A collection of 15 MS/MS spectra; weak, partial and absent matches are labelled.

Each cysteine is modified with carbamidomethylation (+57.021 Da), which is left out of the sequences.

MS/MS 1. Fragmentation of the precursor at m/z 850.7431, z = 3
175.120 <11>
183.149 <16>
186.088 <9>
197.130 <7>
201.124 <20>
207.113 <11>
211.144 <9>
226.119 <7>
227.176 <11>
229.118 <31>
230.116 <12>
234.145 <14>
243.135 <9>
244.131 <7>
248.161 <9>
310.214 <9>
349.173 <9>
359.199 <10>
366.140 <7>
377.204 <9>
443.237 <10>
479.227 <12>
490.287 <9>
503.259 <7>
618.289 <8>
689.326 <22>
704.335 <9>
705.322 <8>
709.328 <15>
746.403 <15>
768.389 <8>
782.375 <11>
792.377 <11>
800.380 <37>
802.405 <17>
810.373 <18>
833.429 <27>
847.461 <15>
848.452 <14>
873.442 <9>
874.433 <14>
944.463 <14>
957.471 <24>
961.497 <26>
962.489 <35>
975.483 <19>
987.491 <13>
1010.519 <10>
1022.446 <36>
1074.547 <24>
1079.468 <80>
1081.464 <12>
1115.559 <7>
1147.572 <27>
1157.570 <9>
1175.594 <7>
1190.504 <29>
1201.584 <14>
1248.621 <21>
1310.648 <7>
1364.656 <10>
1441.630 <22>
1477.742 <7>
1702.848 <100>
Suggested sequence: VEIESGGQPIVSFQGPDTCTVDSK
Confidence: 90%
Mass error: +4.7 ppm
Order taken from the database: V1-E2, I3-Q8, P9-I10, S12-Q14, P16-D17, C19-V21, S23-K24
Ions assigned:
y2+ 234.145
y3+ 349.173
y6+ 709.328
y7+ 810.373
y9+ 1022.446
y10+ 1079.468
y13+ 1441.630
b2+ 229.118
b8+ 800.380
b10+ 1010.519
y11-NH3+ 1190.504
b8-H2O+ 782.375
a2+ 201.124
int. PIV 310.214

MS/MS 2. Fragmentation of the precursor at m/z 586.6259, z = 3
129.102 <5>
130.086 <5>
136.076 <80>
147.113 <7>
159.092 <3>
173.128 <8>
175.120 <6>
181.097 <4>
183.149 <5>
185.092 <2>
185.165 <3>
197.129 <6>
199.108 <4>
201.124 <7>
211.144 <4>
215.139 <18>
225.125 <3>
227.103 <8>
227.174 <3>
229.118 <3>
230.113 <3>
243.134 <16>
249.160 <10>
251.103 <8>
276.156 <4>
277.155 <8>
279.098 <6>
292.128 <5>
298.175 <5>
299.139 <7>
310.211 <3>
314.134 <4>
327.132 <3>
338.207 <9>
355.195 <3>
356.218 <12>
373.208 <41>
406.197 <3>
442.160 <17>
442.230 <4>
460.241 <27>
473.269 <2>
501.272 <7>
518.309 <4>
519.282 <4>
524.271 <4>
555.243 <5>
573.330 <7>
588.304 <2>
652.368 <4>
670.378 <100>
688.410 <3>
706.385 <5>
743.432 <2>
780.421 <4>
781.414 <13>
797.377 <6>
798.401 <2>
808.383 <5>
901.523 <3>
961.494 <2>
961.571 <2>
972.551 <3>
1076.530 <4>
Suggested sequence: ELLYYDYQPLSPEK
Confidence: 99%
Mass error: -0.1 ppm
Order taken from the database: E1-L2, Y7-Q8
Ions assigned:
y1+ 147.113
y2+ 276.156
y3+ 373.208
y4+ 460.241
y5+ 573.330
y6+ 670.378
y8+ 961.494
y9+ 1076.530
b2+ 243.134
b3+ 356.218
b4+ 519.282
b6+ 797.377
y1-H2O+ 129.102
y1-NH3+ 130.086
y3-H2O+ 355.195
y4-H2O+ 442.230
y6-H2O+ 652.368
y7-H2O+ 780.421
y7-NH3+ 781.414
b2-H2O+ 225.125
b3-H2O+ 338.207
b4-H2O+ 501.272
a2+ 215.139
int. LS-CO 173.128
int. PL-CO 183.149
int. SP 185.092
int. PE-CO 199.108
int. LS 201.124
int. PL 211.144
int. PE 227.103
int. LL 227.174
int. LY-CO 249.160
int. YD-CO 251.103
int. LY 277.155
int. YD 279.098
int. YQ 292.128
int. PLS 298.175
int. YY-CO 299.139
int. SPE 314.134
int. YY 327.132
int. YYD 442.160
int. PLSPE 524.271
int. LYYD 555.243
imm Y 136.076

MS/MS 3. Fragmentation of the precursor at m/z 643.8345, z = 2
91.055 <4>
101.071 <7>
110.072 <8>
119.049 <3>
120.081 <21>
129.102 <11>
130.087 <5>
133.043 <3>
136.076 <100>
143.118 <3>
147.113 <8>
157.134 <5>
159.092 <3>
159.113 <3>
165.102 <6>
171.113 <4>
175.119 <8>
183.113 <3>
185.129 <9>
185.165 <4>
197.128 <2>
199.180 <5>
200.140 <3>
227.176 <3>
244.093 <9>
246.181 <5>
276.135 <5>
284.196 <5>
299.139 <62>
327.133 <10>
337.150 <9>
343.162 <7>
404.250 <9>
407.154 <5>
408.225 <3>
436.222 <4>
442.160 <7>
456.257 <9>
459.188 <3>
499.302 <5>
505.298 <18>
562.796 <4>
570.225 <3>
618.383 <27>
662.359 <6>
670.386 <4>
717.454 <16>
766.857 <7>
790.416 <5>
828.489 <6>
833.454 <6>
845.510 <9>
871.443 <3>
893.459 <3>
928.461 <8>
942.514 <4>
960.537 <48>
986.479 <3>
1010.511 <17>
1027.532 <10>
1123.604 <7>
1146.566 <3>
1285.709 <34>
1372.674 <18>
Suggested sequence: YYDQVITGTVK
Confidence: 99%
Mass error: -0.8 ppm
Order taken from the database: G8-T9
Ions assigned:
y1+ 147.113
y2+ 246.181
y4+ 404.250
y5+ 505.298
y6+ 618.383
y7+ 717.454
y8+ 845.510
y9+ 960.537
y10+ 1123.604
b2+ 327.133
b3+ 442.160
b4+ 570.225
y1-H2O+ 129.102
y1-NH3+ 130.087
y8-NH3+ 828.489
a2+ 299.139
int. DQ 244.093
int. DQV 343.162
int. YDQ 407.154
imm Q 101.071
imm Y 136.076

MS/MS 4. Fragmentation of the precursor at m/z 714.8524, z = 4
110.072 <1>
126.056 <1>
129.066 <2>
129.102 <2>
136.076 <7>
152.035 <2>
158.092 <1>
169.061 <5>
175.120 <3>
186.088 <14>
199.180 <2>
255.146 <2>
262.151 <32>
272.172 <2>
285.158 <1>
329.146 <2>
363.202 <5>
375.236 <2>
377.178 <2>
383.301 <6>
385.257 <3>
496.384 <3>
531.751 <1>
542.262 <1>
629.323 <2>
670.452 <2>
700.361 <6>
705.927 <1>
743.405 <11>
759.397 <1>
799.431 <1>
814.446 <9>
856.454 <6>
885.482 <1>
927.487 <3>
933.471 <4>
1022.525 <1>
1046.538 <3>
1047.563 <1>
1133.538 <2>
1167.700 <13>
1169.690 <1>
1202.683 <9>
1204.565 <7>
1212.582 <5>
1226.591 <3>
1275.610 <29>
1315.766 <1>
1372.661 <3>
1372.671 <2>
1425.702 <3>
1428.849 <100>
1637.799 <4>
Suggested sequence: GSHDKETHVAAAAPPPAYEAGVAEDLPR
Confidence: 99%
Mass error: -1.2 ppm
Order taken from the database: G1-V9, P15-A17, Y18-E19, E24-D25
Ions assigned:
y1+ 175.120
y2+ 272.172
y3+ 385.257
y5+ 629.323
y6+ 700.361
y7+ 799.431
y8+ 856.454
y9+ 927.487
y19++ 933.471
b10++ 531.751
b11+ 1133.538
b12+ 1204.565
b13+ 1275.610
b14+ 1372.661
b17+ 1637.799
y1-NH3+ 158.092
y2-NH3+ 255.146
int. AAAA 285.158
int. APPP 363.202
imm H 110.072
imm Y 136.076

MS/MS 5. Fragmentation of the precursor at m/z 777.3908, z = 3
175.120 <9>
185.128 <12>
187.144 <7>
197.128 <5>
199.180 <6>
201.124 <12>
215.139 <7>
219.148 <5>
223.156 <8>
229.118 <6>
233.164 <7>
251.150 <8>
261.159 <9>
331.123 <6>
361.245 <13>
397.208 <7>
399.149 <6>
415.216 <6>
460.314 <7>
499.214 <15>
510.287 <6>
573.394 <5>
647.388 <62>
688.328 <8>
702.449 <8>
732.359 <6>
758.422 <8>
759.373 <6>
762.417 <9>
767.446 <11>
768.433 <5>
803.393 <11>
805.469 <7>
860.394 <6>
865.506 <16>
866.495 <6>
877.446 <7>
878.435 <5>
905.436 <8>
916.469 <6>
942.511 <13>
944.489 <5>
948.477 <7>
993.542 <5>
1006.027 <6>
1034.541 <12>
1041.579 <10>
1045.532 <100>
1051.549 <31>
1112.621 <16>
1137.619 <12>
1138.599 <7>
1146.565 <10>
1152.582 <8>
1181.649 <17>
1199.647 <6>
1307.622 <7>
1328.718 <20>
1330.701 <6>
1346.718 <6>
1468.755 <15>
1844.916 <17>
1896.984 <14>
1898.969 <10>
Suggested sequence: AIETLCSSPSFGSQYELVTIK
Confidence: 99%
Mass error: -0.3 ppm
Order taken from the database: A1-I2, E3-T4, L5-C6, P9-F11, G12-S13, T19-K21
Ions assigned:
y3+ 361.245
y4+ 460.314
y5+ 573.394
y6+ 702.449
y7+ 865.506
y8+ 993.542
y10+ 1137.619
y13+ 1468.755
b2+ 185.128
b4+ 415.216
b6+ 688.328
b4-H2O+ 397.208
b5-H2O+ 510.287

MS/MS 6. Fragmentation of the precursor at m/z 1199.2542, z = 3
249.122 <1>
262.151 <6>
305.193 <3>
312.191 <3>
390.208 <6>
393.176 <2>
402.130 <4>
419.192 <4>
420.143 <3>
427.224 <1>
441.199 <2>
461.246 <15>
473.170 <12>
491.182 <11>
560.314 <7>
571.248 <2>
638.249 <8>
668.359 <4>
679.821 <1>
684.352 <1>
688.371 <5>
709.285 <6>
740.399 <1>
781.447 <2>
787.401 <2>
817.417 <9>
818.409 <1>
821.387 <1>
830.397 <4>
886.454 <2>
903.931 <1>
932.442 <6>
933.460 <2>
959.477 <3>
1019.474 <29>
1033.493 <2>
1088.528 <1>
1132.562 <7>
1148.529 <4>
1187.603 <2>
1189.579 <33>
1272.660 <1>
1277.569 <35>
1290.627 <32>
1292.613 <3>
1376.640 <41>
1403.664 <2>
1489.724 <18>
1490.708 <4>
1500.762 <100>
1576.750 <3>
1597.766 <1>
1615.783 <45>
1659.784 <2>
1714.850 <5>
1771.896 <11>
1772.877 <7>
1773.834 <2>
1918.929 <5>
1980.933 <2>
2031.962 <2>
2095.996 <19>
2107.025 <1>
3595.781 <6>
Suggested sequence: [Acetyl]-M[Oxidation]ETAFAKPVDEVLSTFGVDPITGLSDEQVAQSR
Confidence: 99%
Mass error: +0.2 ppm
Order taken from the database: M1-T3, P8-V9, P20-I21, S32-R33
Ions assigned:
y2+ 262.151
y3+ 390.208
y4+ 461.246
y5+ 560.314
y6+ 688.371
y7+ 817.417
y8+ 932.442
y9+ 1019.474
y10+ 1132.562
y11+ 1189.579
y12+ 1290.627
y14+ 1500.762
y15+ 1615.783
y16+ 1714.850
y17+ 1771.896
y17++ 886.454
y18+ 1918.929
y20+ 2107.025
b3+ 420.143
b4+ 491.182
b5+ 638.249
b6+ 709.285
b7++ 419.192
b9+ 1033.493
b10+ 1148.529
b11+ 1277.569
b12+ 1376.640
b13+ 1489.724
b14+ 1576.750
b19+ 2095.996
y15-H2O+ 1597.766
b3-H2O+ 402.130
b4-H2O+ 473.170
b12-H2O++ 679.821
b15-H2O+ 1659.784
b15-H2O++ 830.397
b16-H2O++ 903.931
int. TF 249.122
int. PIT 312.191
int. STFG 393.176
int. PVDE 441.199

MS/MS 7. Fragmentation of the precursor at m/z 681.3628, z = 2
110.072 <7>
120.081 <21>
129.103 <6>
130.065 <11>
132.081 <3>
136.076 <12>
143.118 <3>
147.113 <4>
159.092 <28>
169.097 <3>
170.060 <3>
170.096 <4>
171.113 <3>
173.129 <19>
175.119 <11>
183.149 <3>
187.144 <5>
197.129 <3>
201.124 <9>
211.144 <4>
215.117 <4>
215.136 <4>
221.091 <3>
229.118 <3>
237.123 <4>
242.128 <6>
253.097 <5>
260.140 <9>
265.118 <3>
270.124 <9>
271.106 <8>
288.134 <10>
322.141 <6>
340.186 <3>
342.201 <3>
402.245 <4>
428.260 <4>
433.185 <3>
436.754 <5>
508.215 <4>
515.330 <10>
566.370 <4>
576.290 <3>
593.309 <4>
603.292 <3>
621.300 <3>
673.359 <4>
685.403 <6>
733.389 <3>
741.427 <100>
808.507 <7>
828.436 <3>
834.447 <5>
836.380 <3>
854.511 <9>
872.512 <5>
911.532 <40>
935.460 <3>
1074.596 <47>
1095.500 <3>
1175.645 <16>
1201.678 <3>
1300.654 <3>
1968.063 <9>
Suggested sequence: WTYGLPELVQR
Confidence: 99%
Mass error: -2.1 ppm
Order taken from the database: P6-E7, V9-Q10
Ions assigned:
y1+ 175.119
y3+ 402.245
y4+ 515.330
y6+ 741.427
y7+ 854.511
y8+ 911.532
y9+ 1074.596
y10+ 1175.645
b2+ 288.134
b4+ 508.215
b5+ 621.300
b2-H2O+ 270.124
b3-H2O+ 433.185
b5-H2O+ 603.292
a2+ 260.140
a5+ 593.309
int. GL-CO 143.118
int. GL 171.113
int. LP-CO 183.149
int. LP 211.144
int. YG 221.091
int. TY-CO 237.123
int. TY 265.118
int. TYG 322.141
int. LPE 340.186
int. ELV 342.201
imm Y 136.076
imm W 159.092

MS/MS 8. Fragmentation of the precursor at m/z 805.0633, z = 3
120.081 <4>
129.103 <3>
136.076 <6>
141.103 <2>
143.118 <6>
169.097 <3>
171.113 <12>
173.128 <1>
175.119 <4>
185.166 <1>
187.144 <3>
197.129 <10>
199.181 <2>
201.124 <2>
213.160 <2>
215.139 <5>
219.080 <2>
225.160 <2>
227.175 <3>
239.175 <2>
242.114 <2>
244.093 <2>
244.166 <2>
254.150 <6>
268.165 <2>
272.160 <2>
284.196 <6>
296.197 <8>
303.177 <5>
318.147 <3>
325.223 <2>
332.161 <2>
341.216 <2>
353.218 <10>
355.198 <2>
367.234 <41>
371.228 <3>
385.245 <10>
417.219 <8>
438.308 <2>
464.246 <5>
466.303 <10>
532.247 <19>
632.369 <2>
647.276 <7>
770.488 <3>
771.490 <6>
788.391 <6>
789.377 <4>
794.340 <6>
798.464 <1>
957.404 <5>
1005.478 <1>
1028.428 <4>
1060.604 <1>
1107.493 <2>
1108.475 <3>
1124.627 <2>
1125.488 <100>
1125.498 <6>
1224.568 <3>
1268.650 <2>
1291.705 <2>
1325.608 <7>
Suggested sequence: LTAGDYTDGSEAATSELVESLRK
Confidence: 60%
Alternatives: something else, probability 40%
Ions assigned:
y5+ 632.369
y9+ 1060.604
b2+ 215.139
y1-H2O+ 129.103
b2-H2O+ 197.129
b3-H2O+ 268.165
a2+ 187.144
imm Y 136.076

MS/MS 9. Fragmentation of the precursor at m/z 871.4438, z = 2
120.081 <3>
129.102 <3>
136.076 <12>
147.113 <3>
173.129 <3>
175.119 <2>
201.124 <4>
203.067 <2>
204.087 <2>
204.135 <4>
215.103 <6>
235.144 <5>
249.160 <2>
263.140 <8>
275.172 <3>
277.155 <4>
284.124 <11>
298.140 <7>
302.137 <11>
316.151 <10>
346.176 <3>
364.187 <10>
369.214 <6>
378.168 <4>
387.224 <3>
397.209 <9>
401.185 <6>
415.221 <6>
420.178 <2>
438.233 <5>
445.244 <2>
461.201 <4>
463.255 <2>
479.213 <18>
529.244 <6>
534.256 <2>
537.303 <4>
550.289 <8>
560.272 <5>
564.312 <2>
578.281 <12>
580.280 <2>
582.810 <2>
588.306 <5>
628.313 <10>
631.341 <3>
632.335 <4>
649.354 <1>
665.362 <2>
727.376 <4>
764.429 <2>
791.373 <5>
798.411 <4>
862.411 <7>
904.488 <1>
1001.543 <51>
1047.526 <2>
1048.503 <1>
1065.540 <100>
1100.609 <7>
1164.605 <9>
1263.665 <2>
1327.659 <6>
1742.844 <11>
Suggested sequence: VDSLYVPGM[Oxidation]VQVYAGK
Confidence: 99%
Mass error: -1.5 ppm
Order taken from the database: V1-D2, P7-M9
Ions assigned:
y1+ 147.113
y2+ 204.135
y3+ 275.172
y4+ 438.233
y5+ 537.303
y6+ 665.362
y7+ 764.429
y10+ 1065.540
y11+ 1164.605
y11++ 582.810
y12+ 1327.659
b2+ 215.103
b3+ 302.137
b4+ 415.221
b5+ 578.281
y1-H2O+ 129.102
y9-CH4SO+ 904.488
y10-CH4SO+ 1001.543
y10-NH3+ 1048.503
y11-CH4SO+ 1100.609
y12-CH4SO+ 1263.665
b3-H2O+ 284.124
b4-H2O+ 397.209
b5-H2O+ 560.272
a4+ 387.224
a5+ 550.289
int. SL-CO 173.129
int. SL 201.124
int. DS 203.067
int. YV-CO 235.144
int. LY-CO 249.160
int. YV 263.140
int. LY 277.155
int. DSL-H2O 298.140
int. DSL 316.151
int. SLY-H2O 346.176
int. SLY 364.187
int. VPGM[Oxidation] 401.185
int. SLYV 463.255
int. DSLY 479.213
int. PGM[Oxidation]VQ 529.244
int. PGM[Oxidation]VQV 628.313
imm Y 136.076

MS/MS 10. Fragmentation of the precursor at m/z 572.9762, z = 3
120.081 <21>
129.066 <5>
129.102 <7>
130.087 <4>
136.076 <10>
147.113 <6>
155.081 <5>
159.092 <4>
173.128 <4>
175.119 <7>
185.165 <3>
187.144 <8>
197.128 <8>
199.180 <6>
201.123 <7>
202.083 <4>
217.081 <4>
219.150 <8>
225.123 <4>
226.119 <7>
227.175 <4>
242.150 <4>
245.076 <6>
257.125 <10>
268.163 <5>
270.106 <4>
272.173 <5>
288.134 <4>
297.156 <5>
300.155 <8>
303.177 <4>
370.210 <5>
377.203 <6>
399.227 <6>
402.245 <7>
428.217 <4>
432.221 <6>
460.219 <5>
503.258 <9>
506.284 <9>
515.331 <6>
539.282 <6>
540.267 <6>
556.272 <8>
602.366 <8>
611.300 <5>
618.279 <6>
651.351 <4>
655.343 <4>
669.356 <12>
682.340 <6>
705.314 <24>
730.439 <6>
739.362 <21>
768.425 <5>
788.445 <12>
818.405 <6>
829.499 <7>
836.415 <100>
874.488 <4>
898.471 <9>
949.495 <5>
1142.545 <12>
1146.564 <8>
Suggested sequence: GAQIADIVLPGAAYTEK
Confidence: 99%
Mass error: -1.5 ppm
Order taken from the database: G1-A2, A5-D6, T15-E16
Ions assigned:
y1+ 147.113
y3+ 377.203
y4+ 540.267
y5+ 611.300
y6+ 682.340
y7+ 739.362
y8+ 836.415
y9+ 949.495
b2+ 129.066
b3+ 257.125
b4+ 370.210
b6+ 556.272
b7+ 669.356
b8+ 768.425
y1-H2O+ 129.102
y1-NH3+ 130.087
y8-H2O+ 818.405
b7-H2O+ 651.351
int. PG 155.081
int. PGA 226.119
int. QI 242.150
int. PGAA 297.156
int. IAD 300.155
int. ADIV 399.227
int. QIAD 428.217
int. PGAAY 460.219
imm Y 136.076

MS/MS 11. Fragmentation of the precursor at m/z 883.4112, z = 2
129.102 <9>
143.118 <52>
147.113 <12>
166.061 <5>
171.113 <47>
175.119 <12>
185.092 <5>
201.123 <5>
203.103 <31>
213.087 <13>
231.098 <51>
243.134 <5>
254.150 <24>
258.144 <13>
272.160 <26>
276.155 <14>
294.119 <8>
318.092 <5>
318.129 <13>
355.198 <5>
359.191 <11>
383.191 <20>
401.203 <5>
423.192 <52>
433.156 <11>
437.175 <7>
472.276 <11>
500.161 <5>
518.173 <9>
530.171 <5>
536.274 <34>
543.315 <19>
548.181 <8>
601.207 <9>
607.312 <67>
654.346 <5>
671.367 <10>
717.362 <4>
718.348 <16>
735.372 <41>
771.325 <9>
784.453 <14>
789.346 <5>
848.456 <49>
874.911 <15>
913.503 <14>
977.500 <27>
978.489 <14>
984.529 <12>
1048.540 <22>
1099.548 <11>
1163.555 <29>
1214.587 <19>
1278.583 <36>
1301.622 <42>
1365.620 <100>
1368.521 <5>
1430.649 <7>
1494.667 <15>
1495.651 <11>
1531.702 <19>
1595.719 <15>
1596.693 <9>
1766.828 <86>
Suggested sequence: AVTESDDAELQALM[Oxidation]EK
Confidence: 99%
Mass error: -0.5 ppm
Order taken from the database: A1-V2
Ions assigned:
y1+ 147.113
y2+ 276.155
y3+ 423.192
y4+ 536.274
y5+ 607.312
y6+ 735.372
y7+ 848.456
y8+ 977.500
y9+ 1048.540
y10+ 1163.555
y11+ 1278.583
y12+ 1365.620
y13+ 1494.667
y14+ 1595.719
b2+ 171.113
b3+ 272.160
b4+ 401.203
y1-H2O+ 129.102
y2-H2O+ 258.144
y3-CH4SO+ 359.191
y4-CH4SO+ 472.276
y5-CH4SO+ 543.315
y6-CH4SO+ 671.367
y6-H2O+ 717.362
y6-NH3+ 718.348
y7-CH4SO+ 784.453
y8-CH4SO+ 913.503
y11-CH4SO+ 1214.587
y12-CH4SO+ 1301.622
y14-CH4SO+ 1531.702
y14-H2O++ 789.346
b3-H2O+ 254.150
b4-H2O+ 383.191
a2+ 143.118
int. VT 201.123
int. TE-CO 203.103
int. TE-H2O 213.087
int. TE 231.098
int. EL 243.134
int. SDD 318.092
int. TES 318.129
int. TESD 433.156

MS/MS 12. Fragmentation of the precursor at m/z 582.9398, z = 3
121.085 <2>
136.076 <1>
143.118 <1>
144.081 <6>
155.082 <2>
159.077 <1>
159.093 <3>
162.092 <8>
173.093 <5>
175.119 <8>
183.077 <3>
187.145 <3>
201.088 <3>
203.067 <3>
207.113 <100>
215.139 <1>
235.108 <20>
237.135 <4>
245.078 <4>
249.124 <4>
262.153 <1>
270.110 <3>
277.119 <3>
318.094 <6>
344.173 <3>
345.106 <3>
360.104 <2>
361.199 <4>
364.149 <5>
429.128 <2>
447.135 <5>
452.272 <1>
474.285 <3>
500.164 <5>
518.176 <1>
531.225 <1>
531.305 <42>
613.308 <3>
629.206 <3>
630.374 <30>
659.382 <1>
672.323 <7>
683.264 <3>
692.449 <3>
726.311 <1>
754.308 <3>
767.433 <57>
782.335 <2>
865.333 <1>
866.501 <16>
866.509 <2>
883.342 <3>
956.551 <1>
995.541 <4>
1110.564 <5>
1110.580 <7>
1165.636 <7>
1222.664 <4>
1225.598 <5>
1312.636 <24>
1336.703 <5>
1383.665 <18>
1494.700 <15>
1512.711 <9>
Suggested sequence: SFEASDDEVHVGLWR
Confidence: 99%
Mass error: -1.9 ppm
Order taken from the database: S1-F2
Ions assigned:
y1+ 175.119
y2+ 361.199
y3+ 474.285
y4+ 531.305
y5+ 630.374
y6+ 767.433
y7+ 866.501
y8+ 995.541
y9+ 1110.564
y10+ 1225.598
y10++ 613.308
y11+ 1312.636
y12+ 1383.665
y13+ 1512.711
b2+ 235.108
b3+ 364.149
y2-NH3+ 344.173
y13-H2O+ 1494.700
a2+ 207.113
int. AS 159.077
int. EA-CO 173.093
int. EA-H2O 183.077
int. EA 201.088
int. SD 203.067
int. VH 237.135
int. DE 245.078
int. FE-CO 249.124
int. FE 277.119
int. SDD 318.094
int. DDE 360.104
int. SDDE 447.135
imm W 159.093

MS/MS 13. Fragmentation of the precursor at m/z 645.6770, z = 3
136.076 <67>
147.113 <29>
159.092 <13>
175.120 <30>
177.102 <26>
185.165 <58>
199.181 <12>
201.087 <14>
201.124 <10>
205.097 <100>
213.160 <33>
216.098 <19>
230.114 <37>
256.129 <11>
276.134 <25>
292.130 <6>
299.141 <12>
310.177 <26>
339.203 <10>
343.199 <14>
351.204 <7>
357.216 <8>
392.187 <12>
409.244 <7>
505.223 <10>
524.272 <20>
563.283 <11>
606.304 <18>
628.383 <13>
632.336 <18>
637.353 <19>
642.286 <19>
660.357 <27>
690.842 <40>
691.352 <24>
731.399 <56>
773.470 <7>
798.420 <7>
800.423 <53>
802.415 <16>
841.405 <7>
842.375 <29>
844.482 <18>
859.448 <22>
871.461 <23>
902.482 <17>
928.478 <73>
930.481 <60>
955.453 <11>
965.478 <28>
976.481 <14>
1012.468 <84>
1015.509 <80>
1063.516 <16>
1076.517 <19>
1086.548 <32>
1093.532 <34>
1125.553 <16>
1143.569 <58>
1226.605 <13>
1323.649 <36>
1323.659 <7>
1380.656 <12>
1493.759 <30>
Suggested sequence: VLTQLGPTIGLAEHGDADK
Confidence: 99%
Mass error: -0.9 ppm
Order taken from the database: V1-L2, T3-Q4, A12-E13, G15-D18
Ions assigned:
y1+ 147.113
y5+ 505.223
y6+ 642.286
y8+ 842.375
y9+ 955.453
y10+ 1012.468
y11+ 1125.553
y11++ 563.283
y12+ 1226.605
y13+ 1323.649
y14+ 1380.656
y14++ 690.842
y15+ 1493.759
b2+ 213.160
y16-H2O++ 802.415
a2+ 185.165
int. GPT 256.129
int. LTQ 343.199

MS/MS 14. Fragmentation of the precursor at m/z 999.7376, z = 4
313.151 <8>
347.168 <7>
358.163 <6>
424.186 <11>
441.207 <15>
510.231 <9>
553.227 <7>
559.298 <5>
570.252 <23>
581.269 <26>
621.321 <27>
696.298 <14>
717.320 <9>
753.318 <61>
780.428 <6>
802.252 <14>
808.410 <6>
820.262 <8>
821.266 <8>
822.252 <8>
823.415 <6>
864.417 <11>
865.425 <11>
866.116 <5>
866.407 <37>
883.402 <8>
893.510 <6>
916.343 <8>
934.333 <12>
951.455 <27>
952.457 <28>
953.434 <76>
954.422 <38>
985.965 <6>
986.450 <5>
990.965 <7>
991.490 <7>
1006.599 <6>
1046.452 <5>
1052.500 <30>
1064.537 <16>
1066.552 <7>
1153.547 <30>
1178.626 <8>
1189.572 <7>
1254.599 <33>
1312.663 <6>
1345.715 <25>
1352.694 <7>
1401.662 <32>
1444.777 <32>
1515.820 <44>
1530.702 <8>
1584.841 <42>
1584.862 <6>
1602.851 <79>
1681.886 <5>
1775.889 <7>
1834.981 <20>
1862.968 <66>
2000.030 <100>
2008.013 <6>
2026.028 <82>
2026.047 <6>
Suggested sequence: HIVTDTILLSHDVASPYYPTNQEFTTVSIGDAYGDR
Confidence: 99%
Mass error: -0.3 ppm
Order taken from the database: H1-I7, S10-D12, P16-Y17, P19-Q22, G34-R36
Ions assigned:
y3+ 347.168
y4+ 510.231
y5+ 581.269
y6+ 696.298
y7+ 753.318
y8+ 866.407
y9+ 953.434
y10+ 1052.500
y11+ 1153.547
y12+ 1254.599
y13+ 1401.662
y14+ 1530.702
y18++ 985.965
b7+ 780.428
b8+ 893.510
b9+ 1006.599
b12+ 1345.715
b13+ 1444.777
b14+ 1515.820
b15+ 1602.851
b17+ 1862.968
b18+ 2026.028
b15-H2O+ 1584.841
b16-H2O+ 1681.886
b18-H2O+ 2008.013
a17+ 1834.981
int. PTN 313.151
int. PYY 424.186
int. PTNQ 441.207
int. PTNQE 570.252
int. PTNQEF 717.320

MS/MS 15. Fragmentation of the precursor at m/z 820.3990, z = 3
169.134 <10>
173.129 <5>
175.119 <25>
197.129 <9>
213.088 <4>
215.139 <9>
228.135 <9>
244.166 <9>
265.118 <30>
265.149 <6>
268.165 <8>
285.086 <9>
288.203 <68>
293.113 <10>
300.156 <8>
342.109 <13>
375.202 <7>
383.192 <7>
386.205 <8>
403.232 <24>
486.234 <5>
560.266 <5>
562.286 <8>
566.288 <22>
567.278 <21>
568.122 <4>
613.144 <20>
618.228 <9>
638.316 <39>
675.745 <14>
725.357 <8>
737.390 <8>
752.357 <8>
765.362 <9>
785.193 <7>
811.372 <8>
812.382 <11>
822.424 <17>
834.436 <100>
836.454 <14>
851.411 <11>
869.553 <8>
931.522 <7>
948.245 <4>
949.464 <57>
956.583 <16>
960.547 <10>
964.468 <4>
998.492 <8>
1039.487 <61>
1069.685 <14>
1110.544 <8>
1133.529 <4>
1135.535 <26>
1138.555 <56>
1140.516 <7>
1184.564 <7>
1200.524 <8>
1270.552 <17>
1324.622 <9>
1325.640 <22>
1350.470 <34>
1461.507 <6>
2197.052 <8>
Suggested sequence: GTWTDHLLDVWWDPVAYEQK
Confidence: 90%
Mass error: +6.4 ppm
Order taken from the database: G1-L7, L8-D9, Y17-K20
Ions assigned:
y4+ 567.278
y5+ 638.316
y6+ 737.390
y7+ 834.436
y8+ 949.464
y9+ 1135.535
b7+ 811.372
b9+ 1039.487
b10+ 1138.555
y3-H2O+ 386.205
y16-H2O++ 998.492
int. PVA 268.165
int. DPVA 383.192

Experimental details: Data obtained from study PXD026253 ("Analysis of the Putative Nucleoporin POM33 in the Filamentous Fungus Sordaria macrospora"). Derived from Sordaria macrospora. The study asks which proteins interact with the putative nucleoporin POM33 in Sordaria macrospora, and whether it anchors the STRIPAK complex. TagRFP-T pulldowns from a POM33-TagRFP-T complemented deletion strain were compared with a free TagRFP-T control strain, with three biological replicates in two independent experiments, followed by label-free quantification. Mycelium grown 3 d in liquid BMM; anti-TagRFP-T immunoprecipitation on Protein G Dynabeads; SDS-PAGE, lanes cut into 4 pieces, tryptic in-gel digestion, C18 StageTips; nanoLC C18 94 min gradient, Q Exactive HF, top10 HCD DDA; MaxQuant LFQ. Enzymatic digestion was performed using trypsin. These spectra were measured on Q Exactive HF. The peak lists were processed by MaxQuant, which moves fragments of known charge to their 1+ m/z.